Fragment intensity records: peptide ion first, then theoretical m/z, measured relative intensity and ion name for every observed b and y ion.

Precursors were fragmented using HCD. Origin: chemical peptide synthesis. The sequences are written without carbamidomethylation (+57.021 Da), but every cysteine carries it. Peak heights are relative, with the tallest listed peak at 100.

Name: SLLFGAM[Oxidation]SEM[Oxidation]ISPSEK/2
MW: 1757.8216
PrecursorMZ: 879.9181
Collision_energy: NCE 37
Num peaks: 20
147.113 8 y_1
201.123 100 b_2
276.155 7 y_2
314.207 27 b_3
363.187 16 y_3
460.240 91 y_4
512.237 1 y_9++
518.297 1 b_5
547.272 55 y_5
589.334 1 b_6
660.356 13 y_6
736.370 1 b_7
807.392 8 y_7
936.434 3 y_8
952.444 1 b_9
1023.466 8 y_9
1241.539 1 y_11
1298.560 3 y_12
1299.596 2 b_12
1445.629 1 y_13

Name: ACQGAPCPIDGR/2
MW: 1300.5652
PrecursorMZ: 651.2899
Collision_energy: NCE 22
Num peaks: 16
232.075 13 b_2
232.140 8 y_2
347.167 5 y_3
360.134 13 b_3
417.155 7 b_4
488.192 38 b_5
535.756 15 y_10++
557.304 14 y_5
615.771 9 y_11++
717.335 3 y_6
745.276 8 b_7
814.388 100 y_7
885.425 6 y_8
942.446 24 y_9
955.412 4 b_9
1070.505 14 y_10

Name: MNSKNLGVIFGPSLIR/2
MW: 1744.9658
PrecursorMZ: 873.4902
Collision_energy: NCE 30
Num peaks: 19
175.119 12 y_1
246.091 6 b_2
288.203 3 y_2
333.123 6 b_3
575.261 20 b_5
642.393 34 y_6
688.345 20 b_6
707.432 4 y_13++
745.366 5 b_7
750.948 14 y_14++
789.462 45 y_7
844.435 11 b_8
902.546 58 y_8
957.519 7 b_9
1001.614 18 y_9
1058.636 100 y_10
1104.587 13 b_10
1171.720 43 y_11
1285.763 54 y_12

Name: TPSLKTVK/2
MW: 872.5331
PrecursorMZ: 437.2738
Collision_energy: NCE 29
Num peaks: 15
147.113 16 y_1
199.108 13 b_2
246.181 1 y_2
286.140 2 b_3
338.224 16 y_6++
347.229 4 y_3
386.750 100 y_7++
399.224 1 b_4
475.324 6 y_4
527.319 2 b_5
588.408 6 y_5
628.366 2 b_6
675.440 37 y_6
727.435 5 b_7
772.493 10 y_7

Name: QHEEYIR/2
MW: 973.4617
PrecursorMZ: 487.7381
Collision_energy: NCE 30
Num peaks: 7
175.119 31 y_1
266.125 3 b_2
288.203 12 y_2
423.709 27 y_6++
451.266 23 y_3
580.309 32 y_4
709.352 100 y_5

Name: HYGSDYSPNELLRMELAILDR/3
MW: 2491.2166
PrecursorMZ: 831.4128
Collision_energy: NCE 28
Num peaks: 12
175.119 24 y_1
301.130 63 b_2
358.151 6 b_3
560.210 7 b_5
671.897 6 y_11++
841.967 16 y_14++
885.483 12 y_15++
967.014 21 y_16++
1024.528 8 y_17++
1068.044 9 y_18++
1096.554 100 y_19++
1178.086 58 y_20++

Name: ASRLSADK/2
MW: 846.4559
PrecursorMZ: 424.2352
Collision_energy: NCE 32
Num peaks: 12
147.113 52 y_1
159.076 5 b_2
262.140 14 y_2
315.178 11 b_3
333.177 3 y_3
388.717 6 y_7++
420.209 4 y_4
428.262 3 b_4
515.294 14 b_5
533.293 6 y_5
701.358 100 b_7
776.426 2 y_7

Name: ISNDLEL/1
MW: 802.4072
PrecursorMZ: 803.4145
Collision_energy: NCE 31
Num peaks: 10
132.102 1 y_1
201.123 16 b_2
261.145 6 y_2
315.166 9 b_3
374.229 3 y_3
430.193 100 b_4
543.277 34 b_5
603.298 4 y_5
672.320 33 b_6
690.330 4 y_6

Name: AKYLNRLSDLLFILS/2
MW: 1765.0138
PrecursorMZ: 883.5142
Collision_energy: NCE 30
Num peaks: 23
200.139 4 b_2
219.134 10 y_2
332.218 2 y_3
363.203 2 b_3
476.287 1 b_4
479.286 2 y_4
531.291 8 b_9++
587.833 29 b_10++
644.375 61 b_11++
717.909 100 b_12++
746.431 3 b_6
774.451 36 b_13++
830.993 7 b_14++
859.515 4 b_7
946.547 2 b_8
1061.574 8 b_9
1174.658 8 b_10
1287.742 17 b_11
1290.742 1 y_11
1403.826 1 y_12
1434.810 16 b_12
1547.894 6 b_13
1566.889 2 y_13

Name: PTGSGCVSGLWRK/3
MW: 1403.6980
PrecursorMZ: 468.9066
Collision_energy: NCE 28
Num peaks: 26
147.113 4 y_1
199.108 15 b_2
245.150 1 y_3++
256.129 1 b_3
301.692 3 y_4++
303.214 3 y_2
330.203 8 y_5++
343.161 2 b_4
373.719 20 y_6++
400.183 3 b_5
423.253 4 y_7++
489.293 18 y_3
503.269 3 y_8++
531.779 8 y_9++
560.213 28 b_6
575.295 12 y_10++
602.377 7 y_4
603.806 77 y_11++
629.803 2 b_12++
654.330 100 y_12++
659.399 29 y_5
746.431 51 y_6
803.335 3 b_9
845.499 7 y_7
1005.530 1 y_8
1062.551 1 y_9

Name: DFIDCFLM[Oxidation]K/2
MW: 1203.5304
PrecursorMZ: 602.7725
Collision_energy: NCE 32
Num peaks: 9
147.113 71 y_1
263.103 92 b_2
294.148 31 y_2
376.187 22 b_3
407.232 34 y_3
554.301 23 y_4
714.331 28 y_5
829.358 100 y_6
942.442 58 y_7